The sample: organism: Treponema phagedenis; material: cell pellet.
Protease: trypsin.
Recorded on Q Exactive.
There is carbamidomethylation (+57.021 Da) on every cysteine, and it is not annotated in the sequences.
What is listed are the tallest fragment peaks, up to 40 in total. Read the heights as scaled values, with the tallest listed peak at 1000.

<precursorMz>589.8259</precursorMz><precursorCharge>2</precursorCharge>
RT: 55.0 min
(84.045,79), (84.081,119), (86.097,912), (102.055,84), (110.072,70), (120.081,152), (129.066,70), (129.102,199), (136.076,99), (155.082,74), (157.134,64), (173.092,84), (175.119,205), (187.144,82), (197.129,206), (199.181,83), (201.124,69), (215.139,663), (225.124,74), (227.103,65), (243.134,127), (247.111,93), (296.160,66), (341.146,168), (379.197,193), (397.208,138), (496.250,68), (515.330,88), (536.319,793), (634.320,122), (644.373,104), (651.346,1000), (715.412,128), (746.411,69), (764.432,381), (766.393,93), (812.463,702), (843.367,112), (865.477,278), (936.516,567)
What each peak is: 84.045 (imm(E-18)); 86.097 (imm(L/I)); 102.055 (a1); 120.081 (imm(F)); 155.082 (internal AT-18); 173.092 (internal AT); 175.119 (y1); 215.139 (a2); 225.124 (b2-18); 243.134 (b2); 296.160 (b3-18); 397.208 (b4-18); 536.319 (y4); 634.320 (y5-17); 651.346 (y5); 764.432 (y6); 865.477 (y7); 936.516 (y8)
Hits:
* EIATIN[+0.9840]TFLR: 99%
PTMs: deamidation on N6
Calculated monoisotopic mass: 1177.6343 Da
Precursor mass error: +2.5 ppm
Matched intensity: 66%
Cleavages seen: 6 of 9
Protein match: Large ribosomal subunit protein uL29 (rpmC, A0A0B7GXN8)
Location: 49-58
Observed mass: 1177.637 Da
Residues the ladder does not order: E1-I2, T7-L9